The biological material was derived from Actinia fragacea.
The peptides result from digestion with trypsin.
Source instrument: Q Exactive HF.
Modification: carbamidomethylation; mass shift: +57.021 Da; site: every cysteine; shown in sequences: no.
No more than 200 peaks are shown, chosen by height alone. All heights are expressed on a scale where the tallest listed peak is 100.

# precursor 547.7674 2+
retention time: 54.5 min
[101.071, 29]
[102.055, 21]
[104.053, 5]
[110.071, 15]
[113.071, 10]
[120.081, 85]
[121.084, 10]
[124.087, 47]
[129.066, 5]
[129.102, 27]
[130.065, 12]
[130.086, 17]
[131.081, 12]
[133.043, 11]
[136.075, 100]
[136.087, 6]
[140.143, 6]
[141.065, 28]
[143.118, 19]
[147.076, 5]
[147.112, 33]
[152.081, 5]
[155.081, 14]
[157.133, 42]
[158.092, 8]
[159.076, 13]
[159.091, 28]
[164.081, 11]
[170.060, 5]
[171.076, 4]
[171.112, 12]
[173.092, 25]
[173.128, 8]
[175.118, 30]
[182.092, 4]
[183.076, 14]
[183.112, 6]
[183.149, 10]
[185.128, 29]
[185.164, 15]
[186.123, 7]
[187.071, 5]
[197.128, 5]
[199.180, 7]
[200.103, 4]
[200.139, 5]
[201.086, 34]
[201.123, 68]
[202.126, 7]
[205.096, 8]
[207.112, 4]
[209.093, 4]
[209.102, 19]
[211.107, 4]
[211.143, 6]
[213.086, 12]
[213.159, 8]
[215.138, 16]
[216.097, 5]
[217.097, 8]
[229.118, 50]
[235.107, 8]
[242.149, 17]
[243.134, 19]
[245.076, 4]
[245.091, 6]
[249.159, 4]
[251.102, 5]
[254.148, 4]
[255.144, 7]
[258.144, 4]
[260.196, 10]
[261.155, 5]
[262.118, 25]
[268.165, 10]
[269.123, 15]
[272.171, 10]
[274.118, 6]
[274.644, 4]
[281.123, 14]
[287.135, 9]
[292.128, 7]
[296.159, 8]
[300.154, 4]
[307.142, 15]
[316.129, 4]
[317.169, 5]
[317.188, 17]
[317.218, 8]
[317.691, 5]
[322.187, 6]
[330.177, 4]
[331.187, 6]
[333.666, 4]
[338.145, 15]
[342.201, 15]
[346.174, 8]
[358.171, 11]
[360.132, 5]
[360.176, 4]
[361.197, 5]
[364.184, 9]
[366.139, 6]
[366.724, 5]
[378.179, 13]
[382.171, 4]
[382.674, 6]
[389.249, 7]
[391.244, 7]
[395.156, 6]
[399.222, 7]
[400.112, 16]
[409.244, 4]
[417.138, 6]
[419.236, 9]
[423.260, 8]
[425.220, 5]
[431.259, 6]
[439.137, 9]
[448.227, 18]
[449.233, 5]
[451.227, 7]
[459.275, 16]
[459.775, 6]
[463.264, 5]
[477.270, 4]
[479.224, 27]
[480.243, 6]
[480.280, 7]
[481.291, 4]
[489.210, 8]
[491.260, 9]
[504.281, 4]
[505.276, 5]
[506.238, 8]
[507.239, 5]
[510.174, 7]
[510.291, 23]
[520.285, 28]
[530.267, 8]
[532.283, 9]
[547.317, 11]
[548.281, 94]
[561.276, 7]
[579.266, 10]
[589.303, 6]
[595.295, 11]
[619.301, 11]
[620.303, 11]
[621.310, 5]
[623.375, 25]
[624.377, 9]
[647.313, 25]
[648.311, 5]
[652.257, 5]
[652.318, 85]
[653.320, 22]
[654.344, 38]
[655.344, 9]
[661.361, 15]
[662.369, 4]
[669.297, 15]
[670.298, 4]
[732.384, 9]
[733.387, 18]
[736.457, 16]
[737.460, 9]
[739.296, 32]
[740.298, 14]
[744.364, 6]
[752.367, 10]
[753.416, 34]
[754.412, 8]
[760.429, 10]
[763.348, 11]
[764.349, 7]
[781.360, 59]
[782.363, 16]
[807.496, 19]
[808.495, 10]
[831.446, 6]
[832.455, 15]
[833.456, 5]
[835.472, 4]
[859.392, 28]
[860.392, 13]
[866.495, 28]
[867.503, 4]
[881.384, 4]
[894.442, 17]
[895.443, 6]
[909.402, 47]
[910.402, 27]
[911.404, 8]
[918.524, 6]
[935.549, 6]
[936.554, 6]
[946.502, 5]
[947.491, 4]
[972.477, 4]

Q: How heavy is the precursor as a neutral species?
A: The neutral mass is 1093.520 Da, from (m/z − 1.00728) × 2.

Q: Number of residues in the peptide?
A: 9 residues long.

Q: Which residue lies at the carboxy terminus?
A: Arginine (R)

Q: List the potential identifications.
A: EALEGFSWR (0.99)

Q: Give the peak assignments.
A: 120.081 [Imm-F]; 652.318 [y5]; 781.360 [y6]; 201.086 [b2]; 175.118 [y1]; 159.091 [Imm-W]; 173.092 [a2]; 653.320 [y5 13C]; 102.055 [a1]; 448.227 [y3]; 894.442 [y7]; 782.363 [y6 13C]; 183.076 [b2-H2O]; 595.295 [y4]; 763.348 [y6-H2O]; 121.084 [Imm-F 13C]; 158.092 [y1-NH3]; 296.159 [b3-H2O]; 764.349 [y6-H2O 13C]; 292.128 [internal GFS]; 895.443 [y7 13C]; 274.118 [internal GFS-H2O]; 382.674 [y6-NH3^2]; 449.233 [y3 13C]; 361.197 [y2]; 300.154 [internal LEG]

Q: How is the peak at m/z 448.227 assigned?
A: The peak at m/z 448.227 is assigned to y3, which represents the last 3 residues (SWR), charge 1+.

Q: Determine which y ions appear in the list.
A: y1, y2, y3, y4, y5, y6 and y7.